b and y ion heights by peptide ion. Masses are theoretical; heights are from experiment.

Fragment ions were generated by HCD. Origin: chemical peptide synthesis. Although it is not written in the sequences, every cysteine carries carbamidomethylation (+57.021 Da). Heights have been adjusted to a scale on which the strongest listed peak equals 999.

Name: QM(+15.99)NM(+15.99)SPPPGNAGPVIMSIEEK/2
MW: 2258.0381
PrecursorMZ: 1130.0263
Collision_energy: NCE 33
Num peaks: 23
147.113 119 y(1)
276.101 120 b(2)
276.155 195 y(2)
390.144 77 b(3)
405.198 174 y(3)
518.282 168 y(4)
537.180 83 b(4)
605.314 291 y(5)
624.212 120 b(5)
721.371 89 y(14)^2
736.355 382 y(6)
769.898 404 y(15)^2
818.424 490 y(16)^2
849.439 267 y(7)
1045.560 282 y(9)
1102.581 376 y(10)
1173.618 200 y(11)
1287.661 87 y(12)
1344.683 158 y(13)
1441.736 547 y(14)
1538.788 768 y(15)
1635.841 999 y(16)
1722.873 84 y(17)

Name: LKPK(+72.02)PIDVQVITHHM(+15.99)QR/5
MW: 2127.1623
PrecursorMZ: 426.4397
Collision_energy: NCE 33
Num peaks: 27
175.119 999 y(1)
242.186 302 b(2)
270.181 490 b(4)^2
294.140 117 y(4)^2
303.178 118 y(2)
318.708 80 b(5)^2
339.239 26 b(3)
362.669 438 y(5)^2
389.201 29 y(9)^3
413.193 581 y(6)^2
432.763 164 b(7)^2
450.213 186 y(3)
469.735 382 y(7)^2
482.297 26 b(8)^2
519.269 293 y(8)^2
539.355 155 b(4)
583.298 55 y(9)^2
587.272 695 y(4)
636.408 64 b(5)
690.346 34 y(11)^2
724.331 191 y(5)
749.492 39 b(6)
771.456 153 b(13)^2
825.378 198 y(6)
864.519 477 b(7)
938.463 73 y(7)
963.587 46 b(8)

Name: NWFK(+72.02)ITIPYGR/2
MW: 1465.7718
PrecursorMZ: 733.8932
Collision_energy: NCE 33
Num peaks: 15
175.119 141 y(1)
232.140 50 y(2)
301.130 505 b(2)
395.204 43 y(3)
448.198 470 b(3)
492.257 999 y(4)
605.341 226 y(5)
648.314 90 b(4)
706.388 906 y(6)
761.398 19 b(5)
819.472 932 y(7)
975.530 26 b(7)
1019.588 745 y(8)
1166.657 743 y(9)
1235.646 22 b(9)

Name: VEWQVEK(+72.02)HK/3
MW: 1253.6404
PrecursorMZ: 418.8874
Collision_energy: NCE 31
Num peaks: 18
147.113 424 y(1)
229.118 659 b(2)
242.648 56 y(3)^2
284.172 388 y(2)
307.169 21 y(4)^2
356.703 116 y(5)^2
415.198 52 b(3)
420.732 94 y(6)^2
484.288 441 y(3)
486.245 4 b(7)^2
513.772 679 y(7)^2
543.256 112 b(4)
578.293 399 y(8)^2
613.330 626 y(4)
642.325 3 b(5)
712.399 999 y(5)
840.457 426 y(6)
1026.537 17 y(7)

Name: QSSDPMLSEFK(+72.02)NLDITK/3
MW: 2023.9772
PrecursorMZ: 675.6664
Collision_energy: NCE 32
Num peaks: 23
147.113 278 y(1)
216.098 184 b(2)
248.160 447 y(2)
303.130 98 b(3)
361.245 126 y(3)
418.157 260 b(4)
476.271 304 y(4)
515.210 192 b(5)
525.795 125 y(8)^2
589.356 78 y(5)
646.250 461 b(6)
703.398 999 y(6)
755.895 22 y(12)^2
759.334 200 b(7)
804.421 20 y(13)^2
846.366 104 b(8)
903.515 274 y(7)
975.409 29 b(9)
1050.583 483 y(8)
1179.626 208 y(9)
1266.658 153 y(10)
1322.593 16 b(11)
1379.742 38 y(11)

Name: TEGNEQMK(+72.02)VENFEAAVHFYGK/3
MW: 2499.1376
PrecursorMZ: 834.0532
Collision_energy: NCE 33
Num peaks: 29
147.113 259 y(1)
204.134 406 y(2)
231.098 618 b(2)
288.119 139 b(3)
326.166 48 y(5)^2
367.198 378 y(3)
402.162 106 b(4)
446.737 83 y(8)^2
511.259 48 y(9)^2
514.266 481 y(4)
531.205 192 b(5)
651.325 999 y(5)
659.263 65 b(6)
750.393 257 y(6)
755.870 68 y(13)^2
790.304 138 b(7)
821.430 341 y(7)
855.928 76 y(14)^2
892.468 634 y(8)
921.448 51 y(15)^2
990.420 82 b(8)
1021.510 453 y(9)
1089.488 76 b(9)
1135.531 52 y(19)^2
1168.579 249 y(10)
1282.621 330 y(11)
1411.664 363 y(12)
1510.733 207 y(13)
1710.849 65 y(14)

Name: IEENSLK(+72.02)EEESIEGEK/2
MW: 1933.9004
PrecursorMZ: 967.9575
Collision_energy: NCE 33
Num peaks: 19
147.113 145 y(1)
243.134 584 b(2)
276.155 48 y(2)
333.177 508 y(3)
372.177 139 b(3)
462.219 545 y(4)
486.219 48 b(4)
573.251 175 b(5)
575.304 169 y(5)
662.336 463 y(6)
791.378 292 y(7)
886.452 45 b(7)
920.421 500 y(8)
1049.463 999 y(9)
1249.579 983 y(10)
1362.663 310 y(11)
1449.696 193 y(12)
1563.738 153 y(13)
1692.781 64 y(14)

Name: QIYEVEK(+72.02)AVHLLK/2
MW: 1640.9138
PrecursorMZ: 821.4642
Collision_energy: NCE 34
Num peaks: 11
147.113 730 y(1)
242.150 710 b(2)
260.197 185 y(2)
405.213 284 b(3)
510.340 566 y(4)
633.324 577 b(5)
680.445 201 y(6)
880.561 370 y(7)
1009.604 782 y(8)
1108.672 425 y(9)
1400.778 999 y(11)

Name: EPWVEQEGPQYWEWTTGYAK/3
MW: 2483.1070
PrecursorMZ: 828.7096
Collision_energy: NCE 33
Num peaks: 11
147.113 472 y(1)
218.150 428 y(2)
227.103 316 b(2)
438.235 516 y(4)
539.282 511 y(5)
640.330 730 y(6)
769.352 205 b(6)
826.409 705 y(7)
955.452 999 y(8)
1141.531 751 y(9)
1304.595 230 y(10)

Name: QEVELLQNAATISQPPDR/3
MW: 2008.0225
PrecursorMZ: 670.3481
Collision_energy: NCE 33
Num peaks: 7
175.119 999 y(1)
258.108 115 b(2)
290.146 142 y(2)
357.177 117 b(3)
486.219 111 b(4)
599.304 157 b(5)
712.388 99 b(6)

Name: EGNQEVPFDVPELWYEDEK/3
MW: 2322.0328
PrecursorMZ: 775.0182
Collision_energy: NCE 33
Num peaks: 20
147.113 147 y(1)
187.071 25 b(2)
276.155 253 y(2)
301.114 52 b(3)
391.182 228 y(3)
429.173 133 b(4)
520.225 291 y(4)
558.215 283 b(5)
604.777 290 y(9)^2
657.284 597 b(6)
683.288 624 y(5)
869.368 553 y(6)
901.405 33 b(8)
982.452 544 y(7)
1016.432 185 b(9)
1111.494 244 y(8)
1115.500 89 b(10)
1208.547 999 y(9)
1307.615 64 y(10)
1422.642 55 y(11)

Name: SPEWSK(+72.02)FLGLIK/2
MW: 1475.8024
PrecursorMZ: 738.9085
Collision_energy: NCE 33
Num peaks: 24
147.113 371 y(1)
185.092 613 b(2)
260.197 274 y(2)
314.135 726 b(3)
373.281 85 y(3)
430.302 462 y(4)
445.789 22 y(7)^2
489.305 15 y(8)^2
500.214 147 b(4)
543.386 253 y(5)
552.772 22 b(9)^2
582.345 42 y(9)^2
587.246 41 b(5)
690.455 401 y(6)
695.392 185 y(11)^2
787.362 52 b(6)
890.571 298 y(7)
934.430 57 b(7)
977.603 999 y(8)
1047.515 17 b(8)
1104.536 96 b(9)
1163.682 719 y(9)
1217.620 22 b(10)
1292.725 381 y(10)

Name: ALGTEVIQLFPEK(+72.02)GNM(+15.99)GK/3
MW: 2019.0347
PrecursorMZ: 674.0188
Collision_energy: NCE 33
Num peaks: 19
147.113 227 y(1)
185.128 159 b(2)
204.134 121 y(2)
242.150 158 b(3)
343.198 38 b(4)
351.170 37 y(3)
474.726 572 y(8)^2
522.234 161 y(5)
548.261 72 y(9)^2
571.309 226 b(6)
684.393 175 b(7)
722.350 246 y(6)
812.451 214 b(8)
851.393 96 y(7)
925.535 103 b(9)
948.445 999 y(8)
1072.604 40 b(10)
1095.514 160 y(9)
1208.598 67 y(10)

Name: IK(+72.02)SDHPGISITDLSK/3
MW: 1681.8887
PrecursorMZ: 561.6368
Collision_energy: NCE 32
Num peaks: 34
147.113 413 y(1)
201.123 122 b(3)^2
234.145 550 y(2)
314.207 461 b(2)
327.166 124 b(5)^2
338.697 9 y(6)^2
347.229 361 y(3)
375.693 22 b(6)^2
401.239 72 b(3)
404.203 400 b(7)^2
460.745 47 b(8)^2
462.256 91 y(4)
504.261 74 b(9)^2
515.793 673 y(10)^2
563.304 307 y(5)
584.322 193 y(11)^2
641.836 63 y(12)^2
653.325 458 b(5)
668.841 131 b(12)^2
685.352 719 y(13)^2
725.383 6 b(13)^2
763.420 566 y(7)
785.410 999 y(14)^2
807.400 58 b(7)
876.504 187 y(8)
920.484 42 b(8)
933.525 313 y(9)
1007.516 34 b(9)
1030.578 578 y(10)
1120.600 28 b(10)
1167.637 14 y(11)
1282.664 2 y(12)
1336.674 38 b(12)
1369.696 10 y(13)